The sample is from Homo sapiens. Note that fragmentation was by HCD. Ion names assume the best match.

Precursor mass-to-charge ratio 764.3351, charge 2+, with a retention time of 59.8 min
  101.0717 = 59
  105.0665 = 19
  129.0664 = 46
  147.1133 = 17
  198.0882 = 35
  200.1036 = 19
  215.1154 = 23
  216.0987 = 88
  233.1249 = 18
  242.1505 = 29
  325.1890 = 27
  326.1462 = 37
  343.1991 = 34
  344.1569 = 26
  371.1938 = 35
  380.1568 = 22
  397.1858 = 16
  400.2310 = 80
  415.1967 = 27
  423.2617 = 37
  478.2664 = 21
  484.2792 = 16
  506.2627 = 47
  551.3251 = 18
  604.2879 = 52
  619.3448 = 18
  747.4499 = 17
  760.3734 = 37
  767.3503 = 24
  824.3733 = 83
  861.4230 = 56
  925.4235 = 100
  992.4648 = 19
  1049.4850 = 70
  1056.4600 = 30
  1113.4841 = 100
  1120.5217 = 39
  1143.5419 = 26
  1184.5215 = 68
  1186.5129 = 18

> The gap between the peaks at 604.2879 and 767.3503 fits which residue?
The interval measures 163.0624 and matches tyrosine (Y), residue mass 163.0633.

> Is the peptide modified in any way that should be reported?
Yes, it carries oxidation on M12.

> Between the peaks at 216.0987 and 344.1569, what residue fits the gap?
Peak-to-peak difference 128.0582; matches glutamine (Q), residue mass 128.0586.

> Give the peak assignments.
400.2310 (y3 +PRQ), 604.2879 (y5 +GM(ox)), 767.3503 (y6 +Y), 824.3733 (y7 +G), 925.4235 (y8 +T), 1056.4600 (y9 +M), 1113.4841 (y10 +G), 1184.5215 (y11 +A), 129.0664 (b2 +GA), 216.0987 (b3 +S), 344.1569 (b4 +Q), 415.1967 (b5 +A), 760.3734 (y7-64), 861.4230 (y8-64), 992.4648 (y9-64), 1049.4850 (y10-64), 1120.5217 (y11-64), 198.0882 (b3-18), 326.1462 (b4-18), 397.1858 (b5-18), 101.0717 (a2), 200.1036 (int QA)

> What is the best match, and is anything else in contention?
- GASQAGMTGYGM(ox)PRQ, secure, 99%